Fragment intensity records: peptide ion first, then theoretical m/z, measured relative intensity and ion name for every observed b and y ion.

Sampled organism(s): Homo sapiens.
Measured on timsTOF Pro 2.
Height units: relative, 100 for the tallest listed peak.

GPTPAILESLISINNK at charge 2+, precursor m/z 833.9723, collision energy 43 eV
256.129 | 28 = b3,
375.199 | 65 = y3,
424.219 | 51 = b5,
488.283 | 31 = y4,
537.303 | 56 = b6,
575.315 | 67 = y5,
650.387 | 54 = b7,
688.399 | 77 = y6,
779.430 | 55 = b8,
801.483 | 43 = y7,
866.462 | 31 = b9,
888.515 | 61 = y8,
1017.557 | 61 = y9,
1130.642 | 77 = y10,
1243.726 | 100 = y11,
1314.763 | 31 = y12

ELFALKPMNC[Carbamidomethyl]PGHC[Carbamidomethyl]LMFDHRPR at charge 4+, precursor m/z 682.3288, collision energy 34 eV
272.172 | 26 = y2,
283.169 | 87 = y4++,
390.202 | 14 = b3,
414.217 | 16 = y6++,
428.273 | 21 = y3,
461.239 | 15 = b4,
479.737 | 18 = y7++,
522.781 | 59 = b9++,
536.279 | 46 = y8++,
565.332 | 70 = y4,
574.324 | 19 = b5,
602.796 | 18 = b10++,
616.295 | 31 = y9++,
684.824 | 42 = y10++,
702.419 | 26 = b6,
713.335 | 28 = y11++,
761.861 | 73 = y12++,
799.471 | 9 = b7,
827.427 | 15 = y6,
828.378 | 21 = b14++,
841.877 | 35 = y13++,
898.898 | 21 = y14++,
958.468 | 10 = y7,
964.418 | 17 = y15++,
1012.945 | 100 = y16++,
1044.555 | 12 = b9,
1071.552 | 28 = y8,
1076.992 | 29 = y17++,
1081.488 | 27 = b18++,
1169.053 | 17 = y19++,
1231.582 | 19 = y9

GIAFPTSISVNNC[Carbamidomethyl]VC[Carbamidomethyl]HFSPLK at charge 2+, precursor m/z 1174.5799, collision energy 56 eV
242.150 | 38 = b3,
357.250 | 86 = y3,
389.218 | 100 = b4,
444.282 | 89 = y4,
486.271 | 40 = b5,
587.319 | 53 = b6,
591.350 | 86 = y5,
674.351 | 75 = b7,
728.409 | 62 = y6,
787.435 | 87 = b8,
874.467 | 48 = b9,
888.440 | 80 = y7,
973.535 | 15 = b10,
987.508 | 25 = y8,
1087.578 | 18 = b11,
1147.539 | 32 = y9,
1201.621 | 21 = b12,
1261.582 | 46 = y10,
1361.652 | 17 = b13,
1375.625 | 15 = y11,
1474.693 | 29 = y12,
1561.725 | 48 = y13,
1674.809 | 18 = y14